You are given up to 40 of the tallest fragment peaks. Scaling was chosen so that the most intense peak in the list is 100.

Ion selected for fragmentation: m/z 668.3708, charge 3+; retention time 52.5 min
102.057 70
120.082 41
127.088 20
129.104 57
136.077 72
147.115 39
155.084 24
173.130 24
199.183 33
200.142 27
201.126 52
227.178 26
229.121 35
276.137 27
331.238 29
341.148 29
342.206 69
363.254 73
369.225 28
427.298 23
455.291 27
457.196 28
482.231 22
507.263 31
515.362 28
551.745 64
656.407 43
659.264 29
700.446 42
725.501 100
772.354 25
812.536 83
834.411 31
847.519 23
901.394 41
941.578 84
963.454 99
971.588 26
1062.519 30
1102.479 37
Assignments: imm E (102.057), y(1)-18 (129.104), imm Y (136.077), y(1) (147.115), internal-EV-28 (201.126), internal-EV (229.121), y(3) (331.238), y(7)^2+ (363.254), y(4)-17 (427.298), internal-PTEE (457.196), b(8)^2+ (482.231), b(4) (507.263), y(5) (515.362), y(7) (725.501), y(8) (812.536), b(7) (834.411), y(9) (941.578), b(8) (963.454), b(9) (1062.519)
Putative peptide: KYSQPTEEVESPLALALK [0.99]
Mods: none
Backbone bonds with an ion: 9 of 17
Protein match: DNA topoisomerase (RAK27_06545, A0AAW9JPC2)
Neutral mass: 2002.091 Da
Order not shown by the fragments: K1-Q4, P5-E7, P12-L13, A14-L15, A16-L17

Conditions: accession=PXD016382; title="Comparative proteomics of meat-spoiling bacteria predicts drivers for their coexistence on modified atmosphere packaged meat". Sample details: material: bacterial cells; medium: meat simulation medium; time: exponential growth phase. The protease here was trypsin. Run on Q Exactive HF-X, fragmented with HCD.